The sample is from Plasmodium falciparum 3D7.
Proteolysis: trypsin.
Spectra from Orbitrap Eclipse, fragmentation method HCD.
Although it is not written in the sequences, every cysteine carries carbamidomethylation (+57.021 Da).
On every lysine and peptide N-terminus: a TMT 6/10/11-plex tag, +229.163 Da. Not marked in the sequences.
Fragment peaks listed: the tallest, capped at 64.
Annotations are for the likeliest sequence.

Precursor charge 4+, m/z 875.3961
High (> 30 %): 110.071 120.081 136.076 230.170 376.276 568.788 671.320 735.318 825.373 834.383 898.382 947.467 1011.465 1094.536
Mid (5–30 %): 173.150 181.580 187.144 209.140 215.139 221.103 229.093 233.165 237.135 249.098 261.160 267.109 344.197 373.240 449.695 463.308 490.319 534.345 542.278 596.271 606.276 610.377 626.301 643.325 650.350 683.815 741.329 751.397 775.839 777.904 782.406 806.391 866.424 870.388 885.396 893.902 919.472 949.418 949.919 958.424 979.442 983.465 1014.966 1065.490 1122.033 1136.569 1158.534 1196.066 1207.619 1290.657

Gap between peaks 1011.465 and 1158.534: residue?
That is a gap of 147.069, so it matches phenylalanine (F) (residue mass 147.068).

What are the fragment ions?
376.276 [y1] | 490.319 [y2] | 650.350 [y3] | 751.397 [y4] | 866.424 [y5] | 1136.569 [y7] | 568.788 [y7^2+] | 626.301 [y8^2+] | 683.815 [y9^2+] | 741.329 [y10^2+] | 606.276 [b3] | 735.318 [b4] | 898.382 [b5] | 1011.465 [b6] | 1158.534 [b7] | 775.839 [y11-H3PO4^2+] | 825.373 [y12-H3PO4^2+] | 893.902 [y13-H3PO4^2+] | 958.424 [y14-H3PO4^2+] | 1014.966 [y15-H3PO4^2+] | 1065.490 [y16-H3PO4^2+] | 1122.033 [y17-H3PO4^2+] | 542.278 [b3-CH4SO] | 671.320 [b4-CH4SO] | 834.383 [b5-CH4SO] | 947.467 [b6-CH4SO] | 1094.536 [b7-CH4SO] | 1207.619 [b8-CH4SO] | 870.388 [a5] | 983.465 [a6] | 187.144 [LT-CO internal] | 209.140 [HV-CO internal] | 215.139 [LT internal] | 233.165 [LF-CO internal] | 237.135 [HV internal] | 249.098 [EH-H2O internal] | 261.160 [LF internal] | 267.109 [EH internal] | 110.071 [imm(H)] | 120.081 [imm(F)] | 136.076 [imm(Y)] | 230.170 [tag ion]

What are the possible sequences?
M[Oxidation]NDEYLFLTLEHVS[Phospho]DDDNRDTCNK
How sure: 99%

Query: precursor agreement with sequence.
theoretical_mz=875.3953; error=+0.9 ppm.

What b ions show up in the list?
b3, b4, b5, b6 and b7.

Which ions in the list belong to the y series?
y1, y2, y3, y4, y5, y7, y8, y9 and y10.